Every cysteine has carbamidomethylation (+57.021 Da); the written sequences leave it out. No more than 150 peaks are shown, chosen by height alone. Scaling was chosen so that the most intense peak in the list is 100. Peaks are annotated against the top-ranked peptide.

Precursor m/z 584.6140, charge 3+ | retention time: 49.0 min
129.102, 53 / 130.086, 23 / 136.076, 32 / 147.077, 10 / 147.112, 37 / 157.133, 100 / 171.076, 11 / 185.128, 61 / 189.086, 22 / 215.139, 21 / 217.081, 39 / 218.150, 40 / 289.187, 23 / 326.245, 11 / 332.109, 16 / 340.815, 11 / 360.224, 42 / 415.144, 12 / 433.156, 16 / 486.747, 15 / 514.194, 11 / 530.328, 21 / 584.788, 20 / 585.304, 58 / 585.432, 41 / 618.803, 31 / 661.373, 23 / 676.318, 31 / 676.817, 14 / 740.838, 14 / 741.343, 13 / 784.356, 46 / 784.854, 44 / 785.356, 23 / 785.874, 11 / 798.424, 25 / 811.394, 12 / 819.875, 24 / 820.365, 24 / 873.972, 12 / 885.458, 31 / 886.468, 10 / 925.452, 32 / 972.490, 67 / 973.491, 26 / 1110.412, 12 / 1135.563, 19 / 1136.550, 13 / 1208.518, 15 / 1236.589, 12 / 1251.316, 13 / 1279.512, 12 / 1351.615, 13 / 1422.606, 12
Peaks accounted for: y1 = 147.112; y2 = 218.150; y3 = 289.187; y4 = 360.224; y6 = 530.328; y7 = 661.373; y8 = 798.424; y9 = 885.458; y10 = 972.490; y10++ = 486.747; y11 = 1135.563; y12 = 1236.589; y12++ = 618.803; y13 = 1351.615; y13++ = 676.318; y14++ = 740.838; y15++ = 784.356; y16++ = 819.875; b2 = 185.128; y1-H2O = 129.102; y1-NH3 = 130.086; a2 = 157.133; int SE-CO = 189.086; int SE = 217.081; int SED = 332.109; int SEDT = 433.156; Y immonium = 136.076; y13++ iso1 = 676.817; y14++ iso1 = 741.343; y15++ iso1 = 784.854; y15++ iso2 = 785.356; y9 iso1 = 886.468; y10 iso1 = 973.491
Proposed peptide: IASEDTYSSHMAVAAAK, 99%
Chemical formula: C74H118N20O27S
Calculated monoisotopic mass: 1750.8196 Da
Error: +0.3 ppm
Intensity explained: 73%
Bonds covered: 15 of 16
Protein: Beta-ketoacyl-[acyl-carrier-protein] synthase III (fabH, A0ABM5LV42)
Location: 44-60
Organism: Bacillus atrophaeus
Residues the ladder does not order: A12-V13

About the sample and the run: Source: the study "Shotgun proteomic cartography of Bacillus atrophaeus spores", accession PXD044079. Species sampled: Bacillus atrophaeus ATCC 9372. Experimental condition: strain: ATCC 9372; material: spores; extract: SDS-PAGE single band, trypsin digest. Protease used: trypsin. Spectra from Q Exactive HF.